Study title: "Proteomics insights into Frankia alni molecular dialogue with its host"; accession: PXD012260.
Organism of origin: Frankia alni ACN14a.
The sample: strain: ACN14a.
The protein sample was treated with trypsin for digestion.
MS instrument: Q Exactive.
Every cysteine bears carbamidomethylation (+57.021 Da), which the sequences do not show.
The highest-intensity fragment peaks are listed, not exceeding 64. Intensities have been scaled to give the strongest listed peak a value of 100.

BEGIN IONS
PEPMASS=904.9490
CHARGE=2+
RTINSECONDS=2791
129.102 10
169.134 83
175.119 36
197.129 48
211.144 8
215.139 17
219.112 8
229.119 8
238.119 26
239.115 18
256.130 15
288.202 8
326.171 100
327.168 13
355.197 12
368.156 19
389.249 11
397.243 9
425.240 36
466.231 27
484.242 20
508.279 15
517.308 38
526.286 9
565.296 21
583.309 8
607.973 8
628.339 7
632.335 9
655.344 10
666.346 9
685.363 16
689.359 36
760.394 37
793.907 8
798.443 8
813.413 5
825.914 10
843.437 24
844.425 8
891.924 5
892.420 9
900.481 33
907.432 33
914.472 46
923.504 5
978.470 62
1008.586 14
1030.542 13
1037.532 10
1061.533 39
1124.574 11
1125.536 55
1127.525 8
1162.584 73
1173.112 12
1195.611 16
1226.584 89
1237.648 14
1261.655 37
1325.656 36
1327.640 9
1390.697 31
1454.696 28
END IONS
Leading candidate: GTPVEVTFAM(+15.99)AGDQTIR, near certain
Modified residues: oxidation on M10; Molecular formula: C77H125N21O27S; Monoisotopic mass: 1807.8774 Da; Precursor mass error: +3.3 ppm; Source protein: Uncharacterized protein (FRAAL5893, Q0RDF1); Position in protein: 495-511; Taxon: Frankia alni; Residues the ladder does not order: G1-T2
Identified fragments:
- int PV-CO, 169.134
- y1, 175.119
- int PV, 197.129
- int TI, 215.139
- int FA, 219.112
- int VE, 229.119
- b3-H2O, 238.119
- b3, 256.130
- y2, 288.202
- int PVE, 326.171
- b4, 355.197
- y3, 389.249
- int PVEV, 425.240
- b5-H2O, 466.231
- b5, 484.242
- y4, 517.308
- int PVEVT, 526.286
- b6-H2O, 565.296
- b6, 583.309
- y5, 632.335
- b7-H2O, 666.346
- y6, 689.359
- y7, 760.394
- b8-H2O, 813.413
- y15++, 825.914
- y8-CH4SO, 843.437
- y8, 907.432
- y9-CH4SO, 914.472
- y9, 978.470
- y10-CH4SO, 1061.533
- y10, 1125.536
- y11-CH4SO, 1162.584
- y11, 1226.584
- y12-CH4SO, 1261.655
- y12, 1325.656
- y13-CH4SO, 1390.697
- y13, 1454.696
Further peaks fit a co-eluting peptide: AGADWLASHPESDLIAR/2 at m/z 904.95, with y8 900.481, y9 1037.532, y10 1124.574, y11 1195.611